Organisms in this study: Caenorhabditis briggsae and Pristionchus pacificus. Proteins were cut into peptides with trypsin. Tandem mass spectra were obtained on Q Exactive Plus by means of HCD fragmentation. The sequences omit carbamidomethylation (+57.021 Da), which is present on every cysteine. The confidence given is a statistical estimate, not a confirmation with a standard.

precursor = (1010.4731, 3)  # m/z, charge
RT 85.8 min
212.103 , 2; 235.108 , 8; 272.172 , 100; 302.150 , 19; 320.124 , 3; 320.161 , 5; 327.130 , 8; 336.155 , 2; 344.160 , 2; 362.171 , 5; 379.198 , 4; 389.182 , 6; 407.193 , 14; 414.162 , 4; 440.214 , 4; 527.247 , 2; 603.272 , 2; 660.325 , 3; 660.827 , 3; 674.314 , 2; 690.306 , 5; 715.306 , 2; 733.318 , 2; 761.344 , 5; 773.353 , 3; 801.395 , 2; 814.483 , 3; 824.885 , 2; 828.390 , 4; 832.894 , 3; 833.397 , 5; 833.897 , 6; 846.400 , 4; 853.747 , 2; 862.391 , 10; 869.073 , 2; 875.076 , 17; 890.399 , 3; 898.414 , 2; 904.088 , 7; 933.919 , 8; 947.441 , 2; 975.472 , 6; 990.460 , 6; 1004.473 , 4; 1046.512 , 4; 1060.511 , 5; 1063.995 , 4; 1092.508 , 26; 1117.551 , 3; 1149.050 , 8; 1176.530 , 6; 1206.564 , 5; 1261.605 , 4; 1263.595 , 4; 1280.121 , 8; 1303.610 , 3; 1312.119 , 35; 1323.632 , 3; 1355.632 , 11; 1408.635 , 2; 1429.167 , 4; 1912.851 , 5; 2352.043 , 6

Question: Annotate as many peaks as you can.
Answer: 272.172 y2; 603.272 y5; 690.306 y6; 761.344 y7; 862.391 y8; 975.472 y9; 1046.512 y10; 1117.551 y11; 1261.605 y13; 1408.635 y14; 773.353 y15^2+; 890.399 y17^2+; 933.919 y18^2+; 990.460 y19^2+; 1063.995 y20^2+; 1092.508 y21^2+; 1149.050 y22^2+; 1206.564 y23^2+; 1263.595 y24^2+; 1312.119 y25^2+; 1355.632 y26^2+; 904.088 y26^3+; 1429.167 y27^2+; 320.161 b3; 407.193 b4; 733.318 b7; 846.400 b8; 1912.851 b18; 1060.511 y21-CH4SO^2+; 1323.632 y26-CH4SO^2+; 302.150 b3-H2O; 389.182 b4-H2O; 715.306 b7-H2O; 828.390 b8-H2O; 379.198 a4; 1004.473 precursor-H2O^3+; 212.103 int. PN; 235.108 int. FS; 327.130 int. PND; 336.155 int. TFS; 414.162 int. SPND; 440.214 int. PNDI

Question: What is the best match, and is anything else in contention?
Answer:
1) ATFSPNDIGFLSSFHM[Oxidation]GSAALTASSEDPR	almost certain